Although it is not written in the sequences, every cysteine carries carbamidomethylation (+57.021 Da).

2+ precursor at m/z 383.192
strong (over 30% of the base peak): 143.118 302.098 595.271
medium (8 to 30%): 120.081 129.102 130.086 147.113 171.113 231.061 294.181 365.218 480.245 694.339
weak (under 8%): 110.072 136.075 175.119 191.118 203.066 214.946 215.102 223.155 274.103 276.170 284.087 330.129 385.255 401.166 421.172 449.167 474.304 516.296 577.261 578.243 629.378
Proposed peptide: AVDDAFK
How sure: very high
Elemental formula: C34H52N8O12; Monoisotopic mass: 764.3705 Da; Matched intensity: 89%; Cleavages seen: 6 of 6; Precursor neutral mass: 764.369 Da
Annotated peaks: 147.113 = y1; 294.181 = y2; 365.218 = y3; 480.245 = y4; 595.271 = y5; 694.339 = y6; 171.113 = b2; 401.166 = b4; 129.102 = y1-H2O; 130.086 = y1-NH3; 276.170 = y2-H2O; 577.261 = y5-H2O; 578.243 = y5-NH3; 143.118 = a2; 203.066 = DD-CO internal; 215.102 = VD internal; 231.061 = DD internal; 302.098 = DDA internal; 330.129 = VDD internal; 449.167 = DDAF internal; 120.081 = imm F

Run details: Experimental condition: organism: microbial mat metagenome (Epsilon- and Gammaproteobacteria); material: filamentous microbial biofilm; setting: shallow-water marine gas vent, about 3 m depth; extract: total protein, Laemmli buffer and urea, in-gel trypsin digest; method: label-free nanoLC-MS/MS, C18, Q Exactive HF, data-dependent acquisition. Digestion of the proteins employed trypsin.